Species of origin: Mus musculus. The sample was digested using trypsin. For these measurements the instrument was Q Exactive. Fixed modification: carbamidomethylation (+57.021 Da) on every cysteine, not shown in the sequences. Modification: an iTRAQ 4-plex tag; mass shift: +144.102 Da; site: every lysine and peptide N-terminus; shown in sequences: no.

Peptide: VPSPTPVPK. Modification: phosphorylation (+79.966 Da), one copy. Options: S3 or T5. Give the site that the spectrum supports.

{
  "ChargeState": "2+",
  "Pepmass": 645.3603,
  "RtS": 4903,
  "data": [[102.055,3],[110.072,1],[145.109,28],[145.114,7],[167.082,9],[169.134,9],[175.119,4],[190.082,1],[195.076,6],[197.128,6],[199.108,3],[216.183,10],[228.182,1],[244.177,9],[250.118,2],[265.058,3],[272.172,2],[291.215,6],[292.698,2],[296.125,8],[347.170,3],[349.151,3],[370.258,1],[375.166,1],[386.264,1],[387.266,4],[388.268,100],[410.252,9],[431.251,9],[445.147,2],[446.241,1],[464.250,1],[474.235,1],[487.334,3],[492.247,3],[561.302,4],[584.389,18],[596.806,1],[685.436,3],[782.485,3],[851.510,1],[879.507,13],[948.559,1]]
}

The residue carrying it is S3: VPS(+79.97)PTPVPK. Evidence: y5 at 685.436 and y6 at 782.485. Fits S3. Does not fit T5.

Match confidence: 99%
Peak labels:
* 145.11 = intact tag
* 169.13 = internal PV-CO
* 197.13 = internal PV
* 199.11 = internal PT
* 216.18 = a1
* 244.18 = b1
* 265.06 = internal PS(+79.97)
* 291.22 = y1
* 292.70 = y4 2+
* 370.26 = y2-H2O
* 388.27 = y2
* 410.25 = b3-H3PO4
* 487.33 = y3
* 584.39 = y4
* 685.44 = y5
* 782.49 = y6
* 851.51 = y7-H3PO4
* 948.56 = y8-H3PO4